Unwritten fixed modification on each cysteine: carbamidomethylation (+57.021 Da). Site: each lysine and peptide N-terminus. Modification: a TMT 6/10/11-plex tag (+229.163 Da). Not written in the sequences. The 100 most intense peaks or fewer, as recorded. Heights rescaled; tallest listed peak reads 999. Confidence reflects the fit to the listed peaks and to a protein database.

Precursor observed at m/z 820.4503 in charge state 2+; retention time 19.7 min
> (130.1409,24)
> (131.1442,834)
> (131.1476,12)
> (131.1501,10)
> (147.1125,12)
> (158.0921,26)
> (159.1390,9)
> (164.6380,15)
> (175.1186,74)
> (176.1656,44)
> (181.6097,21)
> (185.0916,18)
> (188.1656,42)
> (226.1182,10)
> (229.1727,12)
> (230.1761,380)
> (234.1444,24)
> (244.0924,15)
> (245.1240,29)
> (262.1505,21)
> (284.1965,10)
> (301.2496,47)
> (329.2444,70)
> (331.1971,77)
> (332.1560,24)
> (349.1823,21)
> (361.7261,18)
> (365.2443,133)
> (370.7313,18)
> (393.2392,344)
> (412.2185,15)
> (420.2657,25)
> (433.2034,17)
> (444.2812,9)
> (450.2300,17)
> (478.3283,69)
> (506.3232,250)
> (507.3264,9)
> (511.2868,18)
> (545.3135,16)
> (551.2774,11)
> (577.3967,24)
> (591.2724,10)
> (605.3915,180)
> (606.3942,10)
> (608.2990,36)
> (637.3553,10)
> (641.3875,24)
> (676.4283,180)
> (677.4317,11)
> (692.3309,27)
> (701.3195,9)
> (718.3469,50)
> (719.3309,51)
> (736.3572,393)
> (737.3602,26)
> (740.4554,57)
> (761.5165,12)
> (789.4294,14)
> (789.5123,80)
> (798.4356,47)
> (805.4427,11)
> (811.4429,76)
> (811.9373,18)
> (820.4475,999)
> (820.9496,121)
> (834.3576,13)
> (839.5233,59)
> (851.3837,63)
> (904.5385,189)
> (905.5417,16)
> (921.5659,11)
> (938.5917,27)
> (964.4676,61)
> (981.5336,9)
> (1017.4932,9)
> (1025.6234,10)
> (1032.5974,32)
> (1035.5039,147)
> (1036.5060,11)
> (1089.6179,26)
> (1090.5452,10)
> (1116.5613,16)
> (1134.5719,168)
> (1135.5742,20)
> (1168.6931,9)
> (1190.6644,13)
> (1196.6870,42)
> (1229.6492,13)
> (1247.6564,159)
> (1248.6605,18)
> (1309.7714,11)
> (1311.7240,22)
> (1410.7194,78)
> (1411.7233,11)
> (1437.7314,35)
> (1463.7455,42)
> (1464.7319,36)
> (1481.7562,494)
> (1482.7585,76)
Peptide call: YIVALDQGTTSSR [99%]
Calculated monoisotopic mass: 1638.8780 Da
Precursor error: +4.9 ppm
Intensity explained: 57%
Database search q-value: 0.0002
From protein: Glycerol kinase (glpK, P0A6F4)
Protein's organism: Escherichia coli
Neutral mass: 1638.886 Da
Order taken from the database: none
Ions assigned: 175.1186 y1, 262.1505 y2, 349.1823 y3, 450.2300 y4, 551.2774 y5, 608.2990 y6, 736.3572 y7, 851.3837 y8, 964.4676 y9, 1035.5039 y10, 1134.5719 y11, 1247.6564 y12, 676.4283 b4, 789.5123 b5, 904.5385 b6, 1032.5974 b7, 1089.6179 b8, 1190.6644 b9, 158.0921 y1-NH3, 245.1240 y2-NH3, 332.1560 y3-NH3, 433.2034 y4-NH3, 591.2724 y6-NH3, 718.3469 y7-H2O, 719.3309 y7-NH3, 834.3576 y8-NH3, 1017.4932 y10-H2O, 1116.5613 y11-H2O, 1229.6492 y12-H2O, 761.5165 a5, 811.4429 prec-H2O(2+), 820.4475 prec(2+), 244.0924 int(DQ), 284.1965 int(IVA), 130.1409 reporter, 131.1442 reporter, 131.1476 reporter, 131.1501 reporter, 677.4317 b4 isotope, 737.3602 y7 isotope, 811.9373 prec-H2O(2+) isotope, 820.9496 prec(2+) isotope, 905.5417 b6 isotope, 1036.5060 y10 isotope, 1135.5742 y11 isotope, 1248.6605 y12 isotope

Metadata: Taxon: Escherichia coli. Peptides were produced with trypsin as the protease. Fragmentation was carried out by HCD, with Orbitrap Fusion as the instrument.